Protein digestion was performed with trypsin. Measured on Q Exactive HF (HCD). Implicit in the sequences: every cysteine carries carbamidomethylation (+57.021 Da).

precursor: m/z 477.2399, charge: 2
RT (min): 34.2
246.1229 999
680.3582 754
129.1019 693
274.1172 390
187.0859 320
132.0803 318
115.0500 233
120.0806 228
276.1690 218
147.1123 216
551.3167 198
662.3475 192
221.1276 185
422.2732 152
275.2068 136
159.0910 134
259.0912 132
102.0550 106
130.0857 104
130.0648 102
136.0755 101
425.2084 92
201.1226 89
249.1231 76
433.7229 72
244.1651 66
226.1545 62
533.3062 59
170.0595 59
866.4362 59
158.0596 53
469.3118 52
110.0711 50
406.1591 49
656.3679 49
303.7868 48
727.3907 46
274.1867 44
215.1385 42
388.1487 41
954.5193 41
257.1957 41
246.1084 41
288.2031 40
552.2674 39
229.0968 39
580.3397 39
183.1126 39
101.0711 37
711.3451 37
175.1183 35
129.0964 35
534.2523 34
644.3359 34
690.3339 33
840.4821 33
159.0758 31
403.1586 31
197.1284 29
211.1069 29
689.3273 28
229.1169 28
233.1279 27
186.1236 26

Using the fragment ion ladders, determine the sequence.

For the precursor at m/z 477.2399 in charge state 2+, the neutral mass is 952.465 Da.

The y series goes from the C-terminus, and its starting value is water plus a proton (19.018):
y1 147.1123: +128.0945 = K
y2 275.2068: +128.0945 = K
y3 422.2732: +147.0664 = F
y4 551.3167: +129.0435 = E
y5 680.3582: +129.0415 = E
y6 866.4362: +186.0780 = W
Remaining mass between the last y ion and MH+: 87.04 = S

b ions in order from the N-terminus, measured from a proton (1.007):
b2 274.1172: +273.1099 = tentatively C(+57.02) + L/I, or S + W, order unknown
b3 403.1586: +129.0414 = E

Matched peptide: SWEEFKK. Calculated mass: 952.465 Da.

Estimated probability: 99%
Annotated peaks:
  147.1123 y1 +K
  275.2068 y2 +K
  422.2732 y3 +F
  551.3167 y4 +E
  680.3582 y5 +E
  866.4362 y6 +W
  433.7229 y6++
  274.1172 b2 +SW
  403.1586 b3 +E
  129.1019 y1-H2O
  130.0857 y1-NH3
  257.1957 y2-H2O
  533.3062 y4-H2O
  662.3475 y5-H2O
  425.2084 y6-NH3++
  246.1229 a2
  259.0912 int EE
  276.1690 int FK
  388.1487 int EEF-H2O
  406.1591 int EEF
  534.2523 int EEFK
  102.0550 E immonium
  120.0806 F immonium
  159.0910 W immonium